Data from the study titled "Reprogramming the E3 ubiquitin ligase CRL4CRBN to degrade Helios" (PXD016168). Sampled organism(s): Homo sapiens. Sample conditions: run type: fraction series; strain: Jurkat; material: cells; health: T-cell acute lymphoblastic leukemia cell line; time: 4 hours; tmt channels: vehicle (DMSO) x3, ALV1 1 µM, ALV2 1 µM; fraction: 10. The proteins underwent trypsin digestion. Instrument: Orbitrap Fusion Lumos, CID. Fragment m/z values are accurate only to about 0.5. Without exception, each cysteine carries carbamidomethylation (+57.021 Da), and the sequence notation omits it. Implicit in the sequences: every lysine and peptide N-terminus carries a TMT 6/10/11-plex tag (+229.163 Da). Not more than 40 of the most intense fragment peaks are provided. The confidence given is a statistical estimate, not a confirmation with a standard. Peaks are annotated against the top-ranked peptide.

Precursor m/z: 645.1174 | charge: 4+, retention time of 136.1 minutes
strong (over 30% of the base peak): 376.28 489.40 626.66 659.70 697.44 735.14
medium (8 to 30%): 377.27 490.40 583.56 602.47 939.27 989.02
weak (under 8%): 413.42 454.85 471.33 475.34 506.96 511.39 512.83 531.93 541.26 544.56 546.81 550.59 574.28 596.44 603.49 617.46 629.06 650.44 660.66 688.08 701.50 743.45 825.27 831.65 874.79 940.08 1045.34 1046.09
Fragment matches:
| m/z | ion |
|---|---|
| 659.70 | b17(3+) |
| 697.44 | b18(3+) or y11(2+) |
| 626.66 | b16(3+) |
| 735.14 | b19(3+) |
| 376.28 | y1 |
| 489.40 | y2 |
| 939.27 | b16(2+) |
| 602.47 | y3 |
| 490.40 | y2 isotope |
| 583.56 | b15(3+) or b9-18(2+) |
| 377.27 | y1 isotope |
| 1045.34 | b18(2+) |
| 603.49 | y3 isotope |
| 541.26 | b3 |
| 701.50 | y4 |
| 471.33 | y2-18 |
| 413.42 | b5(2+) |
Interpretation: TPLHM[Oxidation]AASEGHASIVEVLLK
ID confidence: 99%
Other possibilities: none found
Modified residues: oxidation on M5
Chemical formula: C109[13C]8H195N27[15N]2O33S
Monoisotopic mass: 2576.4402 Da
Explained intensity: 81%
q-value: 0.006
Protein: GA-binding protein subunit beta-1 (GABPB1, Q06547)
Residues: 73-92